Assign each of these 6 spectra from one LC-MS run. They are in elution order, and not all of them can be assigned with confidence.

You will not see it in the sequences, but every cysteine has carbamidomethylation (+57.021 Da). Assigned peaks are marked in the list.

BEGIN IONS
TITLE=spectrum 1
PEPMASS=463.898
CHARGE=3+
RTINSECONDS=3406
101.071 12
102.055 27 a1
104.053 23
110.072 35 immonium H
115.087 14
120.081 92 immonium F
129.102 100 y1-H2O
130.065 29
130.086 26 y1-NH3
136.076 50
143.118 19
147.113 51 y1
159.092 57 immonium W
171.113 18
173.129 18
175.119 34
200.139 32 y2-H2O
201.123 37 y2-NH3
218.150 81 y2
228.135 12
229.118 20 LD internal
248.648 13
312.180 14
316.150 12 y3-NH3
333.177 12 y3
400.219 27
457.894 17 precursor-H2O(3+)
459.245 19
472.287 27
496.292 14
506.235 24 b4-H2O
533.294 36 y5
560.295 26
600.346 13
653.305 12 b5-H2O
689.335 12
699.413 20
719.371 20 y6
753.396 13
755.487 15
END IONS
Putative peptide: EKEHFWSLDAK [very strong]
Molecular formula: C64H92N16O19
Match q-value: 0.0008

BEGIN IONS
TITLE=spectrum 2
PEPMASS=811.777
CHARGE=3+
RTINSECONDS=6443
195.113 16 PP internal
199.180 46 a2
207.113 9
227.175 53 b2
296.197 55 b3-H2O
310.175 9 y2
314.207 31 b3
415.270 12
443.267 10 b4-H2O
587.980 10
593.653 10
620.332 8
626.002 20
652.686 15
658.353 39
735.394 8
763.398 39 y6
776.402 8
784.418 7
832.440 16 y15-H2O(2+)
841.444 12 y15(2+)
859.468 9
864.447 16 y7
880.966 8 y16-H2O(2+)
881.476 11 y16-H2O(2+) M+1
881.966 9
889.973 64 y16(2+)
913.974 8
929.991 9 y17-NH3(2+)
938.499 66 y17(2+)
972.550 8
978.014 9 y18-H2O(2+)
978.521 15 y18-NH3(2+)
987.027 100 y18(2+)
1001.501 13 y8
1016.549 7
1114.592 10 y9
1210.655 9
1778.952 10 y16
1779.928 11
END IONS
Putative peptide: ILSFPPPPSNGLVLHTPENLYK [very strong]
Molecular formula: C115H177N27O31
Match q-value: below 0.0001

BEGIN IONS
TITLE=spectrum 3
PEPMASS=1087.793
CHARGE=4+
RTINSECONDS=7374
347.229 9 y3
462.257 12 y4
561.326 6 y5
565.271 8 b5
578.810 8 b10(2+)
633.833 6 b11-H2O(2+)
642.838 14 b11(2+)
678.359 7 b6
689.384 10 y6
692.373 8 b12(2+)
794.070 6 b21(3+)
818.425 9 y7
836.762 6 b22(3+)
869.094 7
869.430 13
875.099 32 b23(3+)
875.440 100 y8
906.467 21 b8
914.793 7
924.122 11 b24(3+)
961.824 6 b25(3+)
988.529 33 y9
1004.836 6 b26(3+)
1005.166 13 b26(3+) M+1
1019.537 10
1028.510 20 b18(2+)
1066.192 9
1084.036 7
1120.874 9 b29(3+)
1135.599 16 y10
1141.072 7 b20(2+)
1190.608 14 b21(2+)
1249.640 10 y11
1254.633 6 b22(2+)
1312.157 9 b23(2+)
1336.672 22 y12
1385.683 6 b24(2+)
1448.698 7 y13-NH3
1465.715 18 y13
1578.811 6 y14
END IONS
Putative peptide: EINHALLDLHQVADTNRDPQVQDFLESNFLGEQVDSIK [very strong]
Molecular formula: C189H295N53O65
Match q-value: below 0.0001

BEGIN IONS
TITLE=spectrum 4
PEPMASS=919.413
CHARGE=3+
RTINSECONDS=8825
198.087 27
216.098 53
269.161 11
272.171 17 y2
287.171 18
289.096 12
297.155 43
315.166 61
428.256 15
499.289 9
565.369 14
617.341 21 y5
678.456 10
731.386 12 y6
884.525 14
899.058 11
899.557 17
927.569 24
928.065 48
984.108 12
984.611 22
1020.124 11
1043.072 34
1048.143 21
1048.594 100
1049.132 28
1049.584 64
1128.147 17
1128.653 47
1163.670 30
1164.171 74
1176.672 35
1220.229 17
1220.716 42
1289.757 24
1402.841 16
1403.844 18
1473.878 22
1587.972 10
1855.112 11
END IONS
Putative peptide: FFAIQFFGECYSGPNMENPFTPR [weak]

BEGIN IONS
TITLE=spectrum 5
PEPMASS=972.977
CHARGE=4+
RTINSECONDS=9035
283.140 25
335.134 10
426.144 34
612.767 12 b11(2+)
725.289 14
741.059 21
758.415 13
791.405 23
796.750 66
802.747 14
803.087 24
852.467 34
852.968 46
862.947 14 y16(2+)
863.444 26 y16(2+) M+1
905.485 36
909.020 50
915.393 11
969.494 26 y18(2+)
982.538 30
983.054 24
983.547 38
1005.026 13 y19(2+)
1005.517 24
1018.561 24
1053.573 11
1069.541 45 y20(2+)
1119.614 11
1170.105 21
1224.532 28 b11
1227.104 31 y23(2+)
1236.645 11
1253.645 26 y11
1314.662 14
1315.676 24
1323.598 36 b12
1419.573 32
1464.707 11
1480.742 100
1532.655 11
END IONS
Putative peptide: DLGNMIHEQGEVIDSIEANVETAAVHVETANVQLDK [weak]

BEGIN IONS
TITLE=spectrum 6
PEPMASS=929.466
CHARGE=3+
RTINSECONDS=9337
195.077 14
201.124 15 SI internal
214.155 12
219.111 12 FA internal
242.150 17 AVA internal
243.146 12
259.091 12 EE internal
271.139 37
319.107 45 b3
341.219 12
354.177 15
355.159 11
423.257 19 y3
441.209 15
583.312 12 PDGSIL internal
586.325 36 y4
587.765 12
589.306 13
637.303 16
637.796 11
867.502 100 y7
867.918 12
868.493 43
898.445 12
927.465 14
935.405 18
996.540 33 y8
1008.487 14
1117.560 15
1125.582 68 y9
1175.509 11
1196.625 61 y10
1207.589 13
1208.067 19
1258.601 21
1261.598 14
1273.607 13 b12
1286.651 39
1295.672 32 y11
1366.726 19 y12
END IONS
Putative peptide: SACWSPDGSILVFAVAEEPALYYLK [strong]
Molecular formula: C130H192N28O38S
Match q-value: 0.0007

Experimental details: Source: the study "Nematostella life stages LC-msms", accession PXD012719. Derived from Nematostella vectensis. The proteins had been digested by trypsin. Data were collected with HCD fragmentation on Q Exactive.